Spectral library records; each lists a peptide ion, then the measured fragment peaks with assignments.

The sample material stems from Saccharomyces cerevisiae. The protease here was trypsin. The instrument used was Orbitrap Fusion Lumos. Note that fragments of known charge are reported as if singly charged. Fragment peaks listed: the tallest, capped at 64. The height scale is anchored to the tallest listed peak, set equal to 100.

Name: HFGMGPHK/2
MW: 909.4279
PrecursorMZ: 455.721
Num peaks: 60
180.789 3
185.165 22
206.012 3
207.124 3 PH-CO internal
211.424 3
212.118 12
235.120 8 PH internal
240.113 6
257.140 74 a_2
262.326 3
264.146 4
266.162 16 y_2-H2O
267.108 12
284.172 14 y_2
285.135 77 b_2
292.142 6 GPH internal
310.152 8
324.146 6 b_3-H2O
342.157 5 b_3
350.220 6
359.667 8
360.512 4
368.672 24
373.663 6 b_7-H2O^2
381.226 14 y_3
382.670 8 b_7^2
391.675 23
396.166 7
414.177 7
431.241 10
438.246 19 y_4
442.173 5
446.716 14 parent-H2O^2
452.208 10
473.198 7 b_4
480.204 12
498.215 11
502.221 4 a_5
523.243 5
530.219 35 b_5
542.273 7
544.846 3
551.236 4
551.282 4
560.284 8
569.246 5
569.288 9 y_5
599.278 15 a_6
608.298 15
626.310 82 y_6
627.273 22 b_6
645.283 14
679.334 23
697.343 65
736.338 12 a_7
755.367 20
764.330 11 b_7
773.378 100 y_7
782.343 8
910.436 67 parent
Match confidence: firm, 99%

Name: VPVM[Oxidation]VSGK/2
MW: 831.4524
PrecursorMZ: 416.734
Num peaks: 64
183.113 2
187.144 3
195.077 9
197.129 15 b_2
197.164 2
199.181 6
204.134 5 y_2
213.087 1
215.139 4
225.123 2
226.119 3
226.155 3
230.126 2
231.098 2
237.123 3
241.082 3
242.150 2
243.134 3
244.166 18
246.181 2
247.111 4
272.173 3
288.203 21
291.167 9 y_3
312.178 3
330.145 3
344.164 9 PVM[Oxidation] internal
344.976 3
345.977 5
346.974 5
354.214 3
355.198 6
359.205 5
382.210 5
390.235 6 y_4
399.236 9
400.219 3
443.233 5 b_4
459.247 3
470.209 2
471.232 2
472.234 3
472.288 4
473.273 15 y_5-CH4SO
476.275 1
485.310 4
537.271 21 y_5
572.341 14 y_6-CH4SO
574.274 3
586.259 4
587.262 7
621.265 2
625.344 2
636.340 23 y_6
639.334 2
669.394 42 y_7-CH4SO
671.866 1
677.313 1
700.344 2
703.391 2
715.387 2 y_7-H2O
718.317 5
720.357 2
733.393 100 y_7
Match confidence: firm, 99%

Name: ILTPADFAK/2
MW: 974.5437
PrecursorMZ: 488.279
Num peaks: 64
185.165 15
187.144 5 LT-CO internal
199.072 4
199.108 5 TP internal
199.181 65 a_2
201.124 3 y_2-NH3
213.160 5
215.139 9 LT internal
216.098 8
218.150 6 y_2
227.103 3
227.176 40 b_2
231.149 7
243.134 4
245.077 3
258.142 3
284.125 12 PAD internal
299.140 6
315.166 5
326.171 3
328.224 5 b_3
344.145 5
358.163 5
365.219 15 y_3
366.191 8 y_7-H2O^2
375.197 6 y_7^2
385.172 4 TPAD internal
391.235 16
403.198 4
420.221 11
431.194 8 PADF internal
436.730 5
458.231 5
460.328 4
470.236 4
477.242 72
480.246 12 y_4
490.303 6
502.231 8 PADFA internal
532.241 5
545.341 5
551.283 12 y_5
559.237 7
576.311 37
585.266 4
603.278 4
648.336 100 y_6
655.312 3
660.368 19
672.320 12
689.395 8
690.397 15
705.357 8
716.399 27
731.373 7 y_7-H2O
738.401 4
749.383 85 y_7
759.367 8
772.391 5
789.465 3
844.456 19 y_8-H2O
862.462 23 y_8
1064.536 13
1234.638 4
Match confidence: firm, 99%

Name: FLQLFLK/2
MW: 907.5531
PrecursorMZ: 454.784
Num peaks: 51
183.112 3
183.149 3
185.165 5
188.052 2
197.129 5
199.180 3
201.124 7
213.161 6
214.155 5 LQ-CO internal
224.140 5
225.123 2
226.118 2
228.135 8
229.119 5
233.165 100 a_2
242.150 26 LQ internal
242.161 2
242.187 4 y_2-H2O
245.165 7
260.197 18 y_2
261.160 22 b_2
301.090 5
315.703 4
341.218 5
342.204 3
355.235 4 LQL internal
371.209 8 b_3-H2O
372.193 9 b_3-NH3
380.781 2
383.209 4
389.220 27 b_3
407.267 24 y_3
457.282 4
474.309 4 a_4
485.278 3 b_4-NH3
502.305 11 b_4
520.351 23 y_4
529.612 2
564.668 3
566.320 3
603.410 2
630.400 22
631.385 45
643.423 3
648.410 68 y_5
679.399 14
744.197 3
761.496 43 y_6
768.687 3
796.477 4
854.493 3
Match confidence: firm, 99%

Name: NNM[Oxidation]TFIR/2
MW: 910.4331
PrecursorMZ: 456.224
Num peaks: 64
183.076 24
184.072 17
187.071 25
189.087 8
195.040 12
201.123 9
212.067 18 b_2-NH3
212.103 11
228.171 7
229.093 17 b_2
233.165 8
246.181 11
258.145 8
267.149 8
271.177 8 y_2-NH3
278.077 16
288.203 45 y_2
295.104 10
317.194 10
320.165 7
333.669 13 y_5-NH3^2
342.076 8
350.178 12
359.102 7 b_3-NH3
382.177 8
393.251 11
397.131 8
398.194 17
415.712 10
425.699 10
432.220 21
435.272 66 y_3
440.735 8
472.277 8
490.267 8
494.260 8
518.309 40 y_4-H2O
521.308 14
531.290 14
536.320 100 y_4
565.257 11
593.251 8
618.320 11
619.357 52 y_5-CH4SO
645.333 27
661.343 18
683.355 35 y_5
716.372 11
722.371 8
725.366 14
733.403 9 y_6-CH4SO
734.352 7
736.354 8
742.385 43
743.383 43
751.363 31
797.394 10 y_6
798.400 15
799.406 16
807.382 59
813.390 29
879.462 14
910.447 19
1164.588 8
Match confidence: firm, 99%